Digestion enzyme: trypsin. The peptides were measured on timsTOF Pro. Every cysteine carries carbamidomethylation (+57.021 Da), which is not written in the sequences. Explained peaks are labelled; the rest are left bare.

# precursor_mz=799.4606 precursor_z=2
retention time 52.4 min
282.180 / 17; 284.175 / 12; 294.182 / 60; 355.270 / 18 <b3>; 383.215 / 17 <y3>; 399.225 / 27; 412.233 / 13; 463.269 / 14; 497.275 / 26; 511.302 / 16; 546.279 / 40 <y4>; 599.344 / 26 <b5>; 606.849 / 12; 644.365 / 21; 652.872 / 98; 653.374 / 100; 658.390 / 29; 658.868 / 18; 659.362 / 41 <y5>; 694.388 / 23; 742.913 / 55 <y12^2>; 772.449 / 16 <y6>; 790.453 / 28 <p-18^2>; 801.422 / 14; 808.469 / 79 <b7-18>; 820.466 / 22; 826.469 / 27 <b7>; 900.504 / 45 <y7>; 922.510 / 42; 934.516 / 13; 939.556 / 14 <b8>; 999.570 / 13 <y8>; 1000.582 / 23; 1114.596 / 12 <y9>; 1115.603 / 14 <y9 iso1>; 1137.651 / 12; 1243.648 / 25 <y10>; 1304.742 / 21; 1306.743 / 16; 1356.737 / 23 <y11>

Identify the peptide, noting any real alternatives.
LKLT[Formyl]DVQLIYAHR
How sure: probable

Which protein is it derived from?
Vacuolar protein sorting-associated protein 13 (EDS130_LOCUS27666, A0A814ZRM5, Adineta ricciae), residues 721 to 733 (shared; other genes: 3).

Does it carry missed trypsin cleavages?
n = 1; after K2.

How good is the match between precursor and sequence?
+4.9 ppm, based on a calculated m/z of 799.4567.